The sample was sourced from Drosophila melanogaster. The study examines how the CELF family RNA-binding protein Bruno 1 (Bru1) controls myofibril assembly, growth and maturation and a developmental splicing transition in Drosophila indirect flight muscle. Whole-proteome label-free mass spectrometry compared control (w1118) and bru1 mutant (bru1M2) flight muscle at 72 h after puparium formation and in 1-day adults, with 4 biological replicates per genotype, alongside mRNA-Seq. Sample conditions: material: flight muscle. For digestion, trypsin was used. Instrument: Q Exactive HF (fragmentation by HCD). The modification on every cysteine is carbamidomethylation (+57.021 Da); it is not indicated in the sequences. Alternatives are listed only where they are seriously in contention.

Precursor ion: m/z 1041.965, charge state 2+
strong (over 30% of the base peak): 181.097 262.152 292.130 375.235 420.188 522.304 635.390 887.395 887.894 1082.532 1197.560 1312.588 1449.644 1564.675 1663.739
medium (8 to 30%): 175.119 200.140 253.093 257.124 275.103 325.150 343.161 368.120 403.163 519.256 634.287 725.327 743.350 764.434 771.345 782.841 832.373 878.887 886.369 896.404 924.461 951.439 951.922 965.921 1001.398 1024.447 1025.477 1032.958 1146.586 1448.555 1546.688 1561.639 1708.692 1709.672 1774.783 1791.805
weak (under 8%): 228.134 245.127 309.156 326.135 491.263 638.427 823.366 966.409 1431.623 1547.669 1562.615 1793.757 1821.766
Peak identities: 175.119 -> y1 +R; 262.152 -> y2 +S; 375.235 -> y3 +I; 522.304 -> y4 +F; 635.390 -> y5 +L; 764.434 -> y6 +E; 924.461 -> y7 +C; 1082.532 -> y9 +GT; 1197.560 -> y10 +D; 1312.588 -> y11 +D; 1449.644 -> y12 +H; 725.327 -> y12²⁺; 1564.675 -> y13 +D; 782.841 -> y13²⁺; 1663.739 -> y14 +V; 832.373 -> y14²⁺; 1791.805 -> y15 +Q; 896.404 -> y15²⁺; 292.130 -> b2 +YQ; 420.188 -> b3 +Q; 519.256 -> b4 +V; 634.287 -> b5 +D; 771.345 -> b6 +H; 886.369 -> b7 +D; 1001.398 -> b8 +D; 1561.639 -> b13; 1708.692 -> b14 +F; 1821.766 -> b15 +I; 245.127 -> y2-NH3; 1431.623 -> y12-H2O; 823.366 -> y14-H2O²⁺; 1774.783 -> y15-NH3; 887.395 -> y15-H2O²⁺; 887.894 -> y15-NH3²⁺; 951.922 -> y16-NH3²⁺; 275.103 -> b2-NH3; 403.163 -> b3-NH3; 491.263 -> a4; 743.350 -> a6; 1032.958 -> precursor-H2O²⁺; 200.140 -> internal QV-CO; 228.134 -> internal QV; 253.093 -> internal DH; 257.124 -> internal QQ; 343.161 -> internal QVD; 368.120 -> internal DHD
Sequences that fit:
- YQQVDHDDGTCELFISR (99%)
Modified residues: only the fixed ones; Formula: C88H131N25O32S; Monoisotopic mass: 2081.9113 Da; Matched intensity: 87%; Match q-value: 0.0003; Species: Drosophila melanogaster; Observed mass: 2081.915 Da